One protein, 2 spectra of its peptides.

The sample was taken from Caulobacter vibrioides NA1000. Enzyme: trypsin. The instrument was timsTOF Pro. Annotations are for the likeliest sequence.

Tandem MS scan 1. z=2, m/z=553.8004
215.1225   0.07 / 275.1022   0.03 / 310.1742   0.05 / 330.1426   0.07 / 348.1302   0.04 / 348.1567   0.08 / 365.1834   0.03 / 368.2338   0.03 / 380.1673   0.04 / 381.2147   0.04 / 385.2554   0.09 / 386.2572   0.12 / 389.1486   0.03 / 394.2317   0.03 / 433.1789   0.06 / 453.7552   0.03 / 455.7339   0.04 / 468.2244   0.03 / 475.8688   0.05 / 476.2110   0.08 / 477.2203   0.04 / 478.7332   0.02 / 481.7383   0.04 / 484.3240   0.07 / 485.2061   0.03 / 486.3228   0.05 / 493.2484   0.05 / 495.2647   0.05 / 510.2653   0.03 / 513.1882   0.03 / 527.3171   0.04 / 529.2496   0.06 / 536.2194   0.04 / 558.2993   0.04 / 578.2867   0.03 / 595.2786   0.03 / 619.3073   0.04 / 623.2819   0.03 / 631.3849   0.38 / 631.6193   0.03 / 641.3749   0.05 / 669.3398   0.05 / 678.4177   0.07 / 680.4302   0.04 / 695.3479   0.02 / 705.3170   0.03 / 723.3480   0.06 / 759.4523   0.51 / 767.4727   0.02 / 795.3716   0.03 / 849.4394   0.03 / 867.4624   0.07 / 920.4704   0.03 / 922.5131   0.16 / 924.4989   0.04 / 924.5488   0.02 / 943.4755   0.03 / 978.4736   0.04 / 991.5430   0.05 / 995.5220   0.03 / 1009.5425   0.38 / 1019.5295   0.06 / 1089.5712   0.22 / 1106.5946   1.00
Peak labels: 330.1426 -> b3-H2O, 348.1567 -> b3, 368.2338 -> y3-NH3, 385.2554 -> y3, 476.2110 -> b4, 484.3240 -> y4, 623.2819 -> b5, 631.3849 -> y5, 705.3170 -> b6-NH3, 759.4523 -> y6, 922.5131 -> y7, 991.5430 -> y8-H2O, 1009.5425 -> y8, 1106.5946 -> p
Plausible peptides:
- PSYQFVPIR - 0.99

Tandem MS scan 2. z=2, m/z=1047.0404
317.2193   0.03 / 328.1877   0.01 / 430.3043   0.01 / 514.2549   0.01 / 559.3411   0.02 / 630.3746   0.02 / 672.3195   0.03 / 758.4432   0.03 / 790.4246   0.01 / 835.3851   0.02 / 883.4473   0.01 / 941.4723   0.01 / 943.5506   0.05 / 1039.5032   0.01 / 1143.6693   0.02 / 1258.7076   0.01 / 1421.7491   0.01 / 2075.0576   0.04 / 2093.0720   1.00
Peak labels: 317.2193 -> y3, 328.1877 -> b3, 430.3043 -> y4, 514.2549 -> b5, 559.3411 -> y5, 630.3746 -> y6, 672.3195 -> b7, 758.4432 -> y7, 790.4246 -> y14++, 835.3851 -> b8, 883.4473 -> y16++, 943.5506 -> y8, 1143.6693 -> y10, 1258.7076 -> y11, 1421.7491 -> y12, 2093.0720 -> p
Plausible peptides:
- LVDADSAYDTVK(+57.02)QAELGLK - 0.90

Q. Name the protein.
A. TonB-dependent receptor (CCNA_03248, A0A0H3CB68).

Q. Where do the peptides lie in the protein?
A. PSYQFVPIR (264-272), LVDADSAYDTVKQAELGLK (629-647).

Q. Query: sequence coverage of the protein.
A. In residues: 28 of 837, or 3%.